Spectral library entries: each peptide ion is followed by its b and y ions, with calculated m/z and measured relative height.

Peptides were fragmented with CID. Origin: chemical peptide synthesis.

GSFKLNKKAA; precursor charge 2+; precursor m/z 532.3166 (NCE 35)
289.187 (I=8) y(3) / 292.129 (I=2) b(3) / 386.756 (I=5) y(7)++
417.282 (I=4) y(4) / 420.224 (I=3) b(4) / 452.274 (I=53) b(8)++
460.290 (I=10) y(8)++ / 487.793 (I=100) b(9)++ / 503.806 (I=2) y(9)++
644.409 (I=12) y(6) / 647.351 (I=6) b(6) / 772.504 (I=5) y(7)
775.446 (I=19) b(7) / 903.541 (I=5) b(8)

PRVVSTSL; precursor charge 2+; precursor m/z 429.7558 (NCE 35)
132.102 (I=24) y(1) / 219.134 (I=72) y(2) / 254.161 (I=9) b(2)
270.169 (I=4) b(5)++ / 320.182 (I=12) y(3) / 320.692 (I=6) b(6)++
353.230 (I=10) b(3) / 364.208 (I=59) b(7)++ / 407.214 (I=61) y(4)
452.298 (I=84) b(4) / 506.282 (I=3) y(5) / 539.330 (I=37) b(5)
605.350 (I=7) y(6) / 640.378 (I=91) b(6) / 727.410 (I=100) b(7)

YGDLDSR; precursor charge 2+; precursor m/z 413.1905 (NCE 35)
175.119 (I=3) y(1) / 221.092 (I=39) b(2) / 245.635 (I=2) y(4)++
262.151 (I=92) y(2) / 336.119 (I=51) b(3) / 377.178 (I=53) y(3)
449.203 (I=12) b(4) / 490.262 (I=44) y(4) / 564.230 (I=50) b(5)
605.289 (I=100) y(5) / 662.310 (I=78) y(6)

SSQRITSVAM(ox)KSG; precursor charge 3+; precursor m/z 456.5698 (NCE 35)
175.071 (I=4) b(2) / 255.123 (I=13) y(5)++ / 286.661 (I=17) b(5)++
304.657 (I=17) y(6)++ / 337.185 (I=30) b(6)++ / 348.173 (I=17) y(7)++
380.701 (I=13) b(7)++ / 398.697 (I=17) y(8)++ / 430.235 (I=43) b(8)++
438.202 (I=39) y(4) / 465.754 (I=9) b(9)++ / 509.239 (I=100) y(5)
533.290 (I=9) y(10)++ / 572.315 (I=13) b(5) / 597.319 (I=61) y(11)++
603.319 (I=9) b(11)++ / 608.307 (I=22) y(6) / 646.835 (I=13) b(12)++
673.363 (I=13) b(6) / 695.339 (I=30) y(7) / 760.395 (I=13) b(7)
796.387 (I=4) y(8) / 859.463 (I=4) b(8)

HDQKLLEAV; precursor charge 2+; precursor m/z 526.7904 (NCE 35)
189.123 (I=6) y(2) / 253.093 (I=24) b(2) / 311.669 (I=2) b(5)++
318.166 (I=5) y(3) / 368.211 (I=8) b(6)++ / 381.152 (I=10) b(3)
400.747 (I=4) y(7)++ / 431.250 (I=4) y(4) / 432.732 (I=36) b(7)++
468.251 (I=100) b(8)++ / 509.247 (I=32) b(4) / 544.334 (I=2) y(5)
622.331 (I=8) b(5) / 672.429 (I=6) y(6) / 735.415 (I=29) b(6)
800.488 (I=17) y(7) / 864.457 (I=15) b(7) / 915.515 (I=18) y(8)
935.495 (I=3) b(8)

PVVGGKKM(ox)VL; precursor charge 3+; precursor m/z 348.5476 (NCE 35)
132.102 (I=10) y(1) / 197.128 (I=24) b(2) / 231.170 (I=2) y(2)
253.654 (I=1) y(4)++ / 269.671 (I=10) b(6)++ / 296.197 (I=21) b(3)
317.701 (I=2) y(5)++ / 333.719 (I=86) b(7)++ / 374.723 (I=12) y(7)++
407.236 (I=3) b(8)++ / 424.257 (I=100) y(8)++ / 456.770 (I=20) b(9)++
473.791 (I=48) y(9)++ / 506.301 (I=2) y(4) / 748.439 (I=1) y(7)

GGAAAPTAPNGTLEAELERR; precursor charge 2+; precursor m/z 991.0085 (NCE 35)
328.162 (I=8) b(5) / 331.220 (I=15) y(2) / 425.214 (I=8) b(6)
526.262 (I=8) b(7) / 573.347 (I=25) y(4) / 587.315 (I=8) y(10)++
597.299 (I=38) b(8) / 644.336 (I=8) y(11)++ / 692.863 (I=32) y(12)++
694.352 (I=8) b(9) / 702.389 (I=8) y(5) / 728.381 (I=32) y(13)++
773.426 (I=58) y(6) / 778.905 (I=12) y(14)++ / 808.395 (I=5) b(10)
827.431 (I=100) y(15)++ / 862.950 (I=50) y(16)++ / 865.416 (I=12) b(11)
898.469 (I=35) y(17)++ / 902.469 (I=15) y(7) / 903.953 (I=10) b(19)++
933.987 (I=62) y(18)++ / 962.498 (I=62) y(19)++ / 966.464 (I=20) b(12)
1015.553 (I=12) y(8) / 1079.548 (I=5) b(13) / 1116.601 (I=5) y(9)
1173.622 (I=25) y(10) / 1208.591 (I=22) b(14) / 1279.628 (I=5) b(15)
1287.665 (I=5) y(11) / 1384.718 (I=18) y(12) / 1408.670 (I=5) b(16)
1455.755 (I=10) y(13) / 1521.754 (I=5) b(17) / 1556.803 (I=8) y(14)
1650.797 (I=15) b(18) / 1653.855 (I=15) y(15) / 1806.898 (I=50) b(19)

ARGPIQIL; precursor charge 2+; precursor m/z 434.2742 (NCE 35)
132.102 (I=3) y(1) / 228.146 (I=2) b(2) / 245.186 (I=18) y(2)
312.185 (I=13) b(6)++ / 368.727 (I=100) b(7)++ / 373.245 (I=4) y(3)
495.304 (I=8) b(5) / 623.362 (I=43) b(6) / 640.403 (I=2) y(6)
736.446 (I=20) b(7)

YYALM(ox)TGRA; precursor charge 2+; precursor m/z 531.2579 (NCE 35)
246.156 (I=2) y(2) / 303.178 (I=5) y(3) / 327.134 (I=35) b(2)
332.676 (I=2) y(6)++ / 368.195 (I=12) y(7)++ / 398.171 (I=21) b(3)
404.225 (I=16) y(4) / 449.726 (I=5) y(8)++ / 486.734 (I=13) b(8)++
511.255 (I=6) b(4) / 551.261 (I=26) y(5) / 658.291 (I=7) b(5)
664.345 (I=26) y(6) / 735.382 (I=100) y(7) / 759.338 (I=2) b(6)
816.360 (I=1) b(7) / 898.445 (I=3) y(8)